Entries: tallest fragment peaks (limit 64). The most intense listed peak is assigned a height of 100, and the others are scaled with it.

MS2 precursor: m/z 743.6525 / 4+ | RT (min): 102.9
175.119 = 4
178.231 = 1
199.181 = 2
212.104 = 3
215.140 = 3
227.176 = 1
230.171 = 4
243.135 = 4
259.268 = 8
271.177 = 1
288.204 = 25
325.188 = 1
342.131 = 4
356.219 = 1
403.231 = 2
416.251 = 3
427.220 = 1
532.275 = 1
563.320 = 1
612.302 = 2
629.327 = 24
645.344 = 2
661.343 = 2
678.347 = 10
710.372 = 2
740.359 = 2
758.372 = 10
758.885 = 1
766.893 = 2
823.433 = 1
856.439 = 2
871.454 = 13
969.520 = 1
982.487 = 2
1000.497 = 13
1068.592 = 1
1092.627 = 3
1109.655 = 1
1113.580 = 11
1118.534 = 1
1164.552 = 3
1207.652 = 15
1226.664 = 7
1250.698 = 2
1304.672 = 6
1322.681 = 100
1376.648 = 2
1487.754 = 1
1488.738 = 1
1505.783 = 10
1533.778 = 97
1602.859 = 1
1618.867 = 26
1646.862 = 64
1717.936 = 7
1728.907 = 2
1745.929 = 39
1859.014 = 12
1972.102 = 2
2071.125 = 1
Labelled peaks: 175.119: y1 +R | 288.204: y2 +I | 403.231: y3 +D | 532.275: y4 +E | 629.327: y5 +P | 758.372: y6 +E | 871.454: y7 +I | 1000.497: y8 +E | 1113.580: y9 +L | 1226.664: y10 +I | 416.251: b1 +(tmt)-W | 563.320: b2 +F | 678.347: b3 +D | 1092.627: b5 +GK(tmt) | 1207.652: b6 +D | 1322.681: b7 +D | 710.372: b8 2+ +P | 1533.778: b9 +N | 1646.862: b10 +L | 1745.929: b11 +V | 1859.014: b12 +I | 1972.102: b13 +L | 271.177: y2-NH3 | 612.302: y5-NH3 | 740.359: y6-H2O | 982.487: y8-H2O | 1304.672: b7-H2O | 758.885: b9-NH3 2+ | 1728.907: b11-NH3 | 1505.783: a9 | 1618.867: a10 | 1717.936: a11 | 199.181: int IL-CO | 212.104: int PN | 215.140: int LE-CO | 227.176: int IL | 243.135: int LE | 325.188: int PNL | 342.131: int PED | 356.219: int ILE | 645.344: int DGK(tmt)D | 230.171: cleaved tag
Likeliest peptide: (tmt)-WFDGK(tmt)DDPNLVILEIEPEDIR, probability 0.99
Modified residues: a TMT 6/10/11-plex tag on the N-terminus and a TMT 6/10/11-plex tag on K5 | Chemical formula: C130[13C]8H213N29[15N]2O41 | Theoretical neutral mass: 2970.5744 Da | Precursor error: +2.2 ppm | Matched intensity: 94% | Backbone bonds with an ion: 19 of 20 | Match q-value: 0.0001 | Protein: General stress protein 26 (ydaG, P80238) | Position in protein: 106-126

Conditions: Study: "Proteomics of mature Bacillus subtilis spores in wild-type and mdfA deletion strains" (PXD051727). Source organism: Bacillus subtilis PY79. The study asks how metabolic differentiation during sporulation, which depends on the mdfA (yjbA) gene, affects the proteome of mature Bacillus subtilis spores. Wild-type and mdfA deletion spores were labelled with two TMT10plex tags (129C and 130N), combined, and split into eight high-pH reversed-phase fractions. Sample conditions: strain: PY79; material: mature spores; extract: high pH reversed-phase peptide fraction; fraction: 3. The digestion used trypsin. Tandem mass spectra were obtained on Orbitrap Fusion.